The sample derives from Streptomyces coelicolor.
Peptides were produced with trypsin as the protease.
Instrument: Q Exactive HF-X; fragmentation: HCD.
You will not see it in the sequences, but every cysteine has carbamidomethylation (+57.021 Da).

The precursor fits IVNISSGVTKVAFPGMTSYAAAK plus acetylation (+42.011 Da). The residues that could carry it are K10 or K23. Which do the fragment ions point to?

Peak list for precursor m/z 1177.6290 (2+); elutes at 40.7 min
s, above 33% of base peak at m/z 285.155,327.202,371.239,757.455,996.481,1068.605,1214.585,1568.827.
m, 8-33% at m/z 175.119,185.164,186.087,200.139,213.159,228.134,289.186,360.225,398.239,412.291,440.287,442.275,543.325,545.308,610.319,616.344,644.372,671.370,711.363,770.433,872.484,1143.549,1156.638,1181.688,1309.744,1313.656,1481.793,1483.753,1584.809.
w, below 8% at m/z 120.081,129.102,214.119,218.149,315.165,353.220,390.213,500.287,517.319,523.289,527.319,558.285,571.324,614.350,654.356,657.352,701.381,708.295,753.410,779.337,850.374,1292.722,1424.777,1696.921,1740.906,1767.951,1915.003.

A fit to y10 at 996.481, y11 at 1143.549 and y12 at 1214.585 is obtained with K10 and not with K23. K10 is the modified position, so the peptide reads IVNISSGVTK(ac)VAFPGMTSYAAAK.

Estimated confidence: 99%
Annotated peaks: immonium F 120.081, y1-H2O 129.102, a2 185.164, y2-H2O 200.139, b2 213.159, AAA internal 214.119, y2 218.149, y3 289.186, NIS internal 315.165, b3 327.202, y4 360.225, a4 412.291, b4 440.287, y5 523.289, b5 527.319, y6 610.319, b6 614.350, b7 671.370, y7 711.363, b8-NH3 753.410, b8 770.433, y10 996.481, y11 1143.549, y12 1214.585, y13 1313.656, y14 1483.753, y15 1584.809, y17 1740.906